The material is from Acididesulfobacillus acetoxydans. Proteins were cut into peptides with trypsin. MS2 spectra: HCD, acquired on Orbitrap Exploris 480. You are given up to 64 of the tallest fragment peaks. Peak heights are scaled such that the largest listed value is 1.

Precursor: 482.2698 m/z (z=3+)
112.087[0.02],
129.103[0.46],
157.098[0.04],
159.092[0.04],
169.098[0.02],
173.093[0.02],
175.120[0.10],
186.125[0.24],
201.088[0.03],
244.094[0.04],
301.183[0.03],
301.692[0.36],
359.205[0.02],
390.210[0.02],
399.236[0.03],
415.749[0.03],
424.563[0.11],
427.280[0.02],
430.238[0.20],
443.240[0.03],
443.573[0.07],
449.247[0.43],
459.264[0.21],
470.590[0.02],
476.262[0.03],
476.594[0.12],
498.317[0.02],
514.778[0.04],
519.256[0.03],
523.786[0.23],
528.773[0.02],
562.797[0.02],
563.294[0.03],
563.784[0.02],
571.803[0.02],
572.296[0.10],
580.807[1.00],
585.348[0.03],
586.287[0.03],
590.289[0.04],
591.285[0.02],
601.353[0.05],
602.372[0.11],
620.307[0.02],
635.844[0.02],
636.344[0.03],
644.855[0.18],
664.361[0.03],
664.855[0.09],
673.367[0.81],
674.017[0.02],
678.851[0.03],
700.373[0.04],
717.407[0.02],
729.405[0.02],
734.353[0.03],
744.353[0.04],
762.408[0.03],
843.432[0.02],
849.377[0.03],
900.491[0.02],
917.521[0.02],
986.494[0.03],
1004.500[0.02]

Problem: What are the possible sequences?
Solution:
1. VGKNESLDSALRR: secure

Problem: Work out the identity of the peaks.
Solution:
175.12  y1+
602.37  y5+
301.69  y5++
717.41  y6+
359.21  y6++
415.75  y7++
917.52  y8+
459.26  y8++
523.79  y9++
580.81  y10++
644.86  y11++
430.24  y11+++
673.37  y12++
449.25  y12+++
157.10  b2+
399.24  b4+
843.43  b8+
635.84  b12++
427.28  y3-NH3+
498.32  y4-NH3+
585.35  y5-NH3+
700.37  y6-NH3+
900.49  y8-NH3+
514.78  y9-H2O++
571.80  y10-H2O++
572.30  y10-NH3++
636.34  y11-NH3++
664.36  y12-H2O++
664.86  y12-NH3++
129.10  a2+
476.26  precursor-H2O+++
476.59  precursor-NH3+++
186.13  int. GK
244.09  int. NE
112.09  Imm-R-NH3